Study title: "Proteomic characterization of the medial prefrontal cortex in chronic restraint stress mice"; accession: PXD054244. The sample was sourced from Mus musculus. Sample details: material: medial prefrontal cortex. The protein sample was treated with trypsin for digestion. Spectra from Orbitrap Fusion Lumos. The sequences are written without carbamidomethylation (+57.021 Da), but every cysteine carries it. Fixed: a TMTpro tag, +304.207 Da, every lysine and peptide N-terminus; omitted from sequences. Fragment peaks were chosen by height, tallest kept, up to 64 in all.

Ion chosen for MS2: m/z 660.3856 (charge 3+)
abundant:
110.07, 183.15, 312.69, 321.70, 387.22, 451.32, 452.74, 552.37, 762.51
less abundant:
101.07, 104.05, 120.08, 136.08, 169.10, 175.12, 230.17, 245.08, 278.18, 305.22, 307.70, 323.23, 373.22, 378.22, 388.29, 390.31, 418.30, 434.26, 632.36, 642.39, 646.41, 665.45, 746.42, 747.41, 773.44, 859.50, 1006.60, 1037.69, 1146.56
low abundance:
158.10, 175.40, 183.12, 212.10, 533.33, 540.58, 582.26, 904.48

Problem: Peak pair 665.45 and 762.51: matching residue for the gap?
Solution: Difference 97.06, in line with proline (P) (residue mass 97.05).

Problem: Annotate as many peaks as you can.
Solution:
- b3(2+), 321.70
- imm. H, 110.07
- y2, 552.37
- y1, 451.32
- b4(2+), 387.22
- b3-18(2+), 312.69
- b5(2+), 452.74
- y4, 762.51
- b1, 418.30
- b4-18(2+), 378.22
- cleaved tag, 305.22
- b2(2+), 278.18
- b3, 642.39
- b4, 773.44
- y3, 665.45
- a1, 390.31
- imm. M, 104.05
- AP internal, 169.10
- b5, 904.48

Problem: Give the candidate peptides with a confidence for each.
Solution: {"IHSMMIEAPITK": 0.99}

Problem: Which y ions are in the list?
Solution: y1, y2, y3 and y4.